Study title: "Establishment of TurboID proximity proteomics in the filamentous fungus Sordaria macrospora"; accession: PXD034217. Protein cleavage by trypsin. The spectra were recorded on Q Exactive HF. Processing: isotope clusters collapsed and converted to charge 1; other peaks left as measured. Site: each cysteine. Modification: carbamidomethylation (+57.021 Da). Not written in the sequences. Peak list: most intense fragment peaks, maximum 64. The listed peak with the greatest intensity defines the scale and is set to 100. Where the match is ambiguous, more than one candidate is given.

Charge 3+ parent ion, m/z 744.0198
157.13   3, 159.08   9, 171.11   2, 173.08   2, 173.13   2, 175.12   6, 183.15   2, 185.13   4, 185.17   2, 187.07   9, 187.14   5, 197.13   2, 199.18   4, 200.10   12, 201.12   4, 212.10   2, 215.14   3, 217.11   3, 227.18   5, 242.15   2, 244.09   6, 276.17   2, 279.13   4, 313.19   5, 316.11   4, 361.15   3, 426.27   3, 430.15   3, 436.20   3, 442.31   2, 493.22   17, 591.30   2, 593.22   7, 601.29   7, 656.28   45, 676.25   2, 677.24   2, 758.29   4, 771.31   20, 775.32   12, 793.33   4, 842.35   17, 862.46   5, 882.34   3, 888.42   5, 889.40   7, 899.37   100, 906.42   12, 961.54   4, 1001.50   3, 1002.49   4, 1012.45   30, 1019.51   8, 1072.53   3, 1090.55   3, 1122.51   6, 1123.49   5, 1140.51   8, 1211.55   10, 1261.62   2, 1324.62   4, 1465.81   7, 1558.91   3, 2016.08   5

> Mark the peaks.
| m/z | ion |
|---|---|
| 175.12 | y1+ |
| 276.17 | y2+ |
| 436.20 | y3+ |
| 493.22 | y4+ |
| 656.28 | y5+ |
| 771.31 | y6+ |
| 842.35 | y7+ |
| 899.37 | y8+ |
| 1012.45 | y9+ |
| 1140.51 | y10+ |
| 1211.55 | y11+ |
| 1324.62 | y12+ |
| 187.07 | b2+ |
| 316.11 | b3+ |
| 430.15 | b4+ |
| 593.22 | b5+ |
| 793.33 | b7+ |
| 906.42 | b8+ |
| 1019.51 | b9+ |
| 1090.55 | b10+ |
| 882.34 | y8-NH3+ |
| 1122.51 | y10-H2O+ |
| 1123.49 | y10-NH3+ |
| 676.25 | b6-H2O+ |
| 677.24 | b6-NH3+ |
| 888.42 | b8-H2O+ |
| 889.40 | b8-NH3+ |
| 1001.50 | b9-H2O+ |
| 1072.53 | b10-H2O+ |
| 159.08 | a2+ |
| 157.13 | internal-LA-CO |
| 171.11 | internal-IG |
| 173.13 | internal-TV-CO |
| 185.13 | internal-LA |
| 199.18 | internal-LL-CO |
| 200.10 | internal-AQ |
| 201.12 | internal-TV |
| 227.18 | internal-LL |
| 242.15 | internal-QI |
| 244.09 | internal-EN |
| 313.19 | internal-LAQ |
| 426.27 | internal-LLAQ |

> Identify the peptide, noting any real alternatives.
DAENYTVLLAQIGADYGCTR
Estimated confidence: 0.99

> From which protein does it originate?
Fimbrin (SMACR_06170, A0A8S8ZRL9), residues 320 to 339.